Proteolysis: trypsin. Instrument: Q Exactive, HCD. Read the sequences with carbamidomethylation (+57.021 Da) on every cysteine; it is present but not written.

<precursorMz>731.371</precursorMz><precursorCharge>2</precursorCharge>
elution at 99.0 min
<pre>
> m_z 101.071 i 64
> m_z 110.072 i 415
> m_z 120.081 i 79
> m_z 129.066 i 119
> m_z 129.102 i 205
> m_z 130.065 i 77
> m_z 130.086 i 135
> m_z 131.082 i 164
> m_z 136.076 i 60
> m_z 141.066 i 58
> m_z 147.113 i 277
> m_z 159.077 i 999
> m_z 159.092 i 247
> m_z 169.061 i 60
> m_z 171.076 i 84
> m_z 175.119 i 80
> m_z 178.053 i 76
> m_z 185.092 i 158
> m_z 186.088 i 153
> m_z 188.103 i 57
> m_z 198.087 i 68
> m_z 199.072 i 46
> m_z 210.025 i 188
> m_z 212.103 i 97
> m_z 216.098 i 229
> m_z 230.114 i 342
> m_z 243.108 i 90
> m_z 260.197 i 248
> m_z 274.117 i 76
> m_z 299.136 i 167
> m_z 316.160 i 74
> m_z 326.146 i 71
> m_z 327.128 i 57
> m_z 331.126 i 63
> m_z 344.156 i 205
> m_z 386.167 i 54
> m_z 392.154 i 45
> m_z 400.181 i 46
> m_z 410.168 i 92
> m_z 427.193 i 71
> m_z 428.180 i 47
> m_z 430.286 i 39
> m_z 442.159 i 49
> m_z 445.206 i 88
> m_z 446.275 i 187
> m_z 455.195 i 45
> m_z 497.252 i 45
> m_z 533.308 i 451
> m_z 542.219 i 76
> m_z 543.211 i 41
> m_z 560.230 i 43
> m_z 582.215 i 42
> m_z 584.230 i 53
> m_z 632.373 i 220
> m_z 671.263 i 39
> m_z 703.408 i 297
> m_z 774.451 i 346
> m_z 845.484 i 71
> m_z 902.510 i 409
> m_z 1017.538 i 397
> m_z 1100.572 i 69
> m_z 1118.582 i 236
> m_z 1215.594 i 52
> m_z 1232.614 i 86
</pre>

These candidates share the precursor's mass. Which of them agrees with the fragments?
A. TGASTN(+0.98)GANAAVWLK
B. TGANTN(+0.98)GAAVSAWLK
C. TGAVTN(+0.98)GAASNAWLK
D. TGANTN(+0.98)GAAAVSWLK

Best fit: D

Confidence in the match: 99%
Assigned peaks: 147.113 = y1; 260.197 = y2; 446.275 = y3; 533.308 = y4; 632.373 = y5; 703.408 = y6; 774.451 = y7; 845.484 = y8; 902.510 = y9; 1017.538 = y10; 1118.582 = y11; 1232.614 = y12; 159.077 = b2; 230.114 = b3; 344.156 = b4; 445.206 = b5; 560.230 = b6; 129.102 = y1-H2O; 130.086 = y1-NH3; 1100.572 = y11-H2O; 1215.594 = y12-NH3; 141.066 = b2-H2O; 212.103 = b3-H2O; 326.146 = b4-H2O; 327.128 = b4-NH3; 427.193 = b5-H2O; 428.180 = b5-NH3; 542.219 = b6-H2O; 543.211 = b6-NH3; 671.263 = b8-NH3; 131.082 = a2; 316.160 = a4; 101.071 = int. GA-CO; 129.066 = int. GA; 186.088 = int. AN; 188.103 = int. NT-CO; 198.087 = int. NT-H2O; 216.098 = int. NT; 243.108 = int. GAN; 274.117 = int. SW; 331.126 = int. NTN(+0.98); 159.092 = Imm-W